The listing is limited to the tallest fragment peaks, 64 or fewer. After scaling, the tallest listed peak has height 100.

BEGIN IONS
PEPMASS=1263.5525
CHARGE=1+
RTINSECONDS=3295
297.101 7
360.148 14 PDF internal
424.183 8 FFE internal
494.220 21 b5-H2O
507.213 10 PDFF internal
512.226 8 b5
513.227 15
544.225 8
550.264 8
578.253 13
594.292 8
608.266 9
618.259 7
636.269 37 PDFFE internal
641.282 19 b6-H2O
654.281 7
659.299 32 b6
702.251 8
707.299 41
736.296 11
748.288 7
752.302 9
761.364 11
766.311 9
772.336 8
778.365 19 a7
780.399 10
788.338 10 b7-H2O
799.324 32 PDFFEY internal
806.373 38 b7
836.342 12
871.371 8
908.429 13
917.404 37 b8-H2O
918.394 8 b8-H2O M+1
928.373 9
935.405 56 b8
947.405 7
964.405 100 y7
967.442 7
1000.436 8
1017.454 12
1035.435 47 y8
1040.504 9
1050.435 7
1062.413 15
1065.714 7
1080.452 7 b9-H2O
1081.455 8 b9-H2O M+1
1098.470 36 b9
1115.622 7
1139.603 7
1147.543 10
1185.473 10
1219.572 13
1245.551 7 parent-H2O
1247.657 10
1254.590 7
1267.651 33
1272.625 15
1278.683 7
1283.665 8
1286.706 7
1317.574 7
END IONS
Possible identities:
1. EVAPDFFEYF - near certain
Chemical formula: C63H78N10O18
Error: -3.4 ppm
Explained intensity: 55%
Bond coverage: 7 of 9
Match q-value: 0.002
Protein match: Alpha-1,3-mannosyl-glycoprotein 2-beta-N-acetylglucosaminyltransferase (MGAT1, P26572)
Position in protein: 213-222
Precursor neutral mass: 1262.545 Da
Residues the ladder does not order: E1-V2, P4-D5

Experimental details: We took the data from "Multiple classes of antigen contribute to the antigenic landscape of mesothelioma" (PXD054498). Sample species: Homo sapiens. Experimental condition: material: pleural effusion cells; clinical group: epithelioid malignant pleural mesothelioma; extract: HLA class I peptides (W6/32 immunoprecipitation). Digestion protocol: none (no protease). Spectra from Bruker Daltonics timsTOF series.